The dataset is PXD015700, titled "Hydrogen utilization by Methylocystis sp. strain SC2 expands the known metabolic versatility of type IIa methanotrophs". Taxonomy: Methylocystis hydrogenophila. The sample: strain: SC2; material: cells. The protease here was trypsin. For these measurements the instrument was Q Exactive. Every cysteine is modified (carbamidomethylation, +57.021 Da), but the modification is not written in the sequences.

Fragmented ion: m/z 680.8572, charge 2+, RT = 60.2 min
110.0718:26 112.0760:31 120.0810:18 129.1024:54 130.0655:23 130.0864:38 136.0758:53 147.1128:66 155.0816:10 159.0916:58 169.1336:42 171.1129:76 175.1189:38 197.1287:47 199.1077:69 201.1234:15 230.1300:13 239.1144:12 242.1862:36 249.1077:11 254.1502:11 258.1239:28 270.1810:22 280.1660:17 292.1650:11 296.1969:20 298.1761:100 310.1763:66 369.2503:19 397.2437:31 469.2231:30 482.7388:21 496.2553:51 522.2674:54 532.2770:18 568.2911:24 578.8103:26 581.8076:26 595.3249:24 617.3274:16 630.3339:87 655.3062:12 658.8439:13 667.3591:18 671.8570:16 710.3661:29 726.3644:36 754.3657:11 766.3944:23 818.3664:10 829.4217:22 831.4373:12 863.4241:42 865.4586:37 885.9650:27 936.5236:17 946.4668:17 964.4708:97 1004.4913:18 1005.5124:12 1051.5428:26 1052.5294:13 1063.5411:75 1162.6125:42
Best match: TPVVTHMVWYK
Conf.: 99%
Also possible: n/a
Elemental formula: C65H97N15O15S
Calculated mass: 1359.7009 Da
Precursor error: -0.8 ppm
Bonds covered: 10 of 10
Order taken from the database: none
Ion assignments:
imm(H) 110.0718
y1-H2O+ 129.1024
y1-NH3+ 130.0864
imm(Y) 136.0758
y1+ 147.1128
imm(W) 159.0916
internal PV-CO 169.1336
a2+ 171.1129
internal PV 197.1287
b2+ 199.1077
internal VT 201.1234
internal TH 239.1144
a3+ 270.1810
b3-H2O+ 280.1660
y2-H2O+ 292.1650
internal PVV 296.1969
b3+ 298.1761
y2+ 310.1763
a4+ 369.2503
b4+ 397.2437
internal VTHM 469.2231
y7++ 482.7388
y3+ 496.2553
y8++ 532.2770
y9++ 581.8076
y4+ 595.3249
y10++ 630.3339
precursor-H2O++ 671.8570
y5+ 726.3644
b7+ 766.3944
y6+ 863.4241
b8+ 865.4586
y7-H2O+ 946.4668
y7+ 964.4708
b9+ 1051.5428
y8+ 1063.5411
y9+ 1162.6125